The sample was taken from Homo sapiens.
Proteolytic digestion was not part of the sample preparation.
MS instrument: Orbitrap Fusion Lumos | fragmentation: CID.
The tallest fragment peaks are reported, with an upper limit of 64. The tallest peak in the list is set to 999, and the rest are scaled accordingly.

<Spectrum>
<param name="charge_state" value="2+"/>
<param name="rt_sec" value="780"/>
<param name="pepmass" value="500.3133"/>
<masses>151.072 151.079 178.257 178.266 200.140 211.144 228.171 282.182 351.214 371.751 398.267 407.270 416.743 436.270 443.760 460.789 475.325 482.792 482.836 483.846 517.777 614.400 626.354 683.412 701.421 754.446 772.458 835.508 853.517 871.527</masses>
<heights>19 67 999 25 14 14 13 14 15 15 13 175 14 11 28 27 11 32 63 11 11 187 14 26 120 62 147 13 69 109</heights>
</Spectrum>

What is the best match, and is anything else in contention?
* KVAPETKVK (0.99)

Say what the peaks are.
475.33 = y4; 701.42 = y6; 351.21 = y6^2+; 772.46 = y7; 871.53 = y8; 436.27 = y8^2+; 228.17 = b2; 626.35 = b6; 754.45 = b7; 853.52 = b8; 683.41 = y6-H2O; 211.14 = b2-NH3; 282.18 = b3-NH3; 835.51 = b8-H2O

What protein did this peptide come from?
RING-type E3 ubiquitin-protein ligase PPIL2 (PPIL2, Q13356), residues 454 to 462.

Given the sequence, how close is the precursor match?
Error -0.4 ppm vs. calculated m/z 500.3135.

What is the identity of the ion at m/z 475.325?
m/z 475.325, ion y4, the last 4 residues (TKVK), charge 1+.